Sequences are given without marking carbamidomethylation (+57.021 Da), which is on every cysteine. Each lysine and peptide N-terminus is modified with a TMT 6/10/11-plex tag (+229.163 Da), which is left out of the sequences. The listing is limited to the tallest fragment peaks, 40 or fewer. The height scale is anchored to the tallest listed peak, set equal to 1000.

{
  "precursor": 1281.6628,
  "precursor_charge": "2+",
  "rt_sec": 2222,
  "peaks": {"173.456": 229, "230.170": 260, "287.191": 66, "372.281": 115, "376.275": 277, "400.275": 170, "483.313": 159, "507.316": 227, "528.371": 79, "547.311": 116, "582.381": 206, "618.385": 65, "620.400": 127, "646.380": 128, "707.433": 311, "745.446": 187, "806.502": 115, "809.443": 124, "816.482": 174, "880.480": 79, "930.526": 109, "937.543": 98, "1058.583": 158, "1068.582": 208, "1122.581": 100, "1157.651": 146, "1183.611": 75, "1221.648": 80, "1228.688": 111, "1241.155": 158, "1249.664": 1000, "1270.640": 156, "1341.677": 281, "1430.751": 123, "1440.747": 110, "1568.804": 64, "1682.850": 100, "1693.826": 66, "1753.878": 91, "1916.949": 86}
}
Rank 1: GLM[Oxidation]VYANQVASDMMVSLMK (prob. 0.99)
Chemical formula: C105[13C]8H190N24[15N]2O32S4 | Precursor mass error: -0.8 ppm | Matched intensity: 92% | Backbone bonds with an ion: 18 of 18 | Protein match: A-kinase anchor protein 4 (AKAP4, Q5JQC9) | Residues: 332-350 | Organism: Homo sapiens | Precursor neutral mass: 2561.311 Da | Stretches of unproven order: none
Peak identities:
y1	376.275
y2	507.316
y3	620.400
y4	707.433
y5	806.502
y6	937.543
y7	1068.582
y8	1183.611
y9	1270.640
y10	1341.677
y11	1440.747
y12	1568.804
y13	1682.850
y14	1753.878
y15	1916.949
b1	287.191
b2	400.275
b3	547.311
b4	646.380
b5	809.443
b6	880.480
b8	1122.581
b9	1221.648
b3-CH4SO	483.313
b4-CH4SO	582.381
b5-CH4SO	745.446
b6-CH4SO	816.482
b7-CH4SO	930.526
b8-CH4SO	1058.583
b9-CH4SO	1157.651
b10-CH4SO	1228.688
b12-CH4SO	1430.751
a2	372.281
a4	618.385
prec-CH4SO++	1249.664
tag ion	230.170

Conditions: Sample origin: Homo sapiens. Conditions of this sample: material: sperm from semen; clinical group: normal. Digestion: trypsin. Instrument: Orbitrap Fusion; fragmentation: HCD.